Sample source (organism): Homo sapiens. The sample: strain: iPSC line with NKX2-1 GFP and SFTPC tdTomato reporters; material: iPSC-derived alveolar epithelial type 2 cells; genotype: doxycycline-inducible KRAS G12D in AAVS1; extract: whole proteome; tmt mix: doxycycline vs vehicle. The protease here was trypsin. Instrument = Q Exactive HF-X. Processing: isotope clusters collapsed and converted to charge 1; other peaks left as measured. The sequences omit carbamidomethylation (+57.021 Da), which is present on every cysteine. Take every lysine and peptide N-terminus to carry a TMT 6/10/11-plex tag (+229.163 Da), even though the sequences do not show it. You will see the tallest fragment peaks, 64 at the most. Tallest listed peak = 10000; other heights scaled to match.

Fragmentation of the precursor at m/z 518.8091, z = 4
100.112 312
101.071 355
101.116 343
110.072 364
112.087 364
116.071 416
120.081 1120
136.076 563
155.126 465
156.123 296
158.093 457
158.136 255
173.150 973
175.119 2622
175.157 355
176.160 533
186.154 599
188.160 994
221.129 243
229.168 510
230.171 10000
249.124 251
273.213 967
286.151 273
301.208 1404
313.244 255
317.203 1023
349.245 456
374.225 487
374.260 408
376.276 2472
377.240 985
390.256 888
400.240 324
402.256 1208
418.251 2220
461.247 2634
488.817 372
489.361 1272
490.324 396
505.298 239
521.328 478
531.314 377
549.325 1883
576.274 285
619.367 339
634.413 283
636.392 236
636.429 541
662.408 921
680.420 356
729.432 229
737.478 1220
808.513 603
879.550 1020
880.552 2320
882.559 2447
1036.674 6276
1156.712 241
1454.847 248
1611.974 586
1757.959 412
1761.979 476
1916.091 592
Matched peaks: y(1) (175.119); y(4) (461.247); y(5) (576.274); b(1) (377.240); b(2) (490.324); b(3) (619.367); b(4)^2+ (488.817); b(7) (1611.974); y(1)-NH3 (158.093); y(2)-NH3 (286.151); a(1) (349.245); immonium Q (101.071); immonium R-NH3 (112.087); immonium F (120.081); immonium Y (136.076); tag ion (230.171)
Top hit: FLEKYKDSAQR - 99%
PTMs: only the fixed ones
Theoretical neutral mass: 2071.2035 Da
Mass error: +1.8 ppm
Matched intensity: 35%
Backbone bonds with an ion: 7 of 10
Protein match: Sodium/potassium-transporting ATPase subunit beta-1 (ATP1B1, P05026)
Protein positions: 108-118
Taxon: Homo sapiens
Stretches of unproven order: Y5-K6, S8-Q10